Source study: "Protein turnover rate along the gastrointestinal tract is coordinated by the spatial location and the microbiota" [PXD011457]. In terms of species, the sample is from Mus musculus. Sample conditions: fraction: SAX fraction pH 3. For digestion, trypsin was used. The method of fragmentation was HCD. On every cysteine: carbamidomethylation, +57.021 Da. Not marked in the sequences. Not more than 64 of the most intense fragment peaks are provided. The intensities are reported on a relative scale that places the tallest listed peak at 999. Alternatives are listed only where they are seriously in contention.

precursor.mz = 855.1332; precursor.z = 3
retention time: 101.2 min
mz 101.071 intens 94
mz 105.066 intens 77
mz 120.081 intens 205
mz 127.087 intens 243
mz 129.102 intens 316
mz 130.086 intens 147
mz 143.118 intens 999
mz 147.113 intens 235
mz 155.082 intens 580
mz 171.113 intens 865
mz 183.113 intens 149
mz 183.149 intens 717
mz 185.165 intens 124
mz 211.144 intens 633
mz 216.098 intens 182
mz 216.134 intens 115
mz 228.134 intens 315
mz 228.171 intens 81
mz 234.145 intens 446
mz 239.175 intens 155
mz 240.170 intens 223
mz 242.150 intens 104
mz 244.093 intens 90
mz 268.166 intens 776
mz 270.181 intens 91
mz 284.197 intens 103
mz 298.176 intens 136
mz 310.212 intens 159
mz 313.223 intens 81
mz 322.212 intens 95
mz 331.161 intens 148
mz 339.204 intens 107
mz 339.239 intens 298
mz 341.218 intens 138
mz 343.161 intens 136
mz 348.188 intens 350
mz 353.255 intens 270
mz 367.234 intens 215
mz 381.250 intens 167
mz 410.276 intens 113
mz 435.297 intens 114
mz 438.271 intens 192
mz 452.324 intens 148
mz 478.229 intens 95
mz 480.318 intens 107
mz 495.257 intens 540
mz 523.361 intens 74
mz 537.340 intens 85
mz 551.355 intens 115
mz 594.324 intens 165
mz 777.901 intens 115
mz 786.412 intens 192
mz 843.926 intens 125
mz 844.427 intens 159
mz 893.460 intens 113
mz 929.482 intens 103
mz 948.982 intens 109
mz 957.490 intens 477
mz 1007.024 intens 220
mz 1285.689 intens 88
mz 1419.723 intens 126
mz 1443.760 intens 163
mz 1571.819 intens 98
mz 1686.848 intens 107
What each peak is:
ion	m/z
y1 +K	147.113
y2 +S	234.145
y3 +N	348.188
y4 +F	495.257
y5 +V	594.324
y11	1285.689
y13 +GT	1443.760
y14 +Q	1571.819
y14^2	786.412
y15 +D	1686.848
y15^2	843.926
y16^2 +V	893.460
y18^2 +GA	957.490
y19^2 +V	1007.024
b2 +AV	171.113
b3 +L	284.197
b4 +G	341.218
b5 +P	438.271
b6 +L	551.355
y1-H2O	129.102
y1-NH3	130.086
y2-H2O	216.134
y3-NH3	331.161
y4-NH3	478.229
y14-NH3^2	777.901
y18-NH3^2	948.982
a2	143.118
a4	313.223
a5	410.276
a6	523.361
int(GP-CO)	127.087
int(GP)	155.082
int(PL-CO)	183.149
int(PL)	211.144
int(DQ-CO)	216.098
int(VGA)	228.134
int(DQ)	244.093
int(LGP)	268.166
int(VLG)	270.181
int(PLV)	310.212
int(VDQ)	343.161
int(VLGP)	367.234
int(LGPL)	381.250
int(PLVGAV)	537.340
imm(Q)	101.071
imm(F)	120.081
y15^2+i	844.427
Ranking:
- AVLGPLVGAVDQGTSSTRFLVFNSK (confidence 99%)
Modifications: none
Calculated mass: 2562.3806 Da
Precursor error: -1.1 ppm
Bonds covered: 16 of 24
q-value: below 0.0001
Protein match: Glycerol kinase (Gk, Q64516)
Position in protein: 7-31
Taxon: Mus musculus
Order taken from the database: A1-V2, G8-A9, G13-T14, S15-L20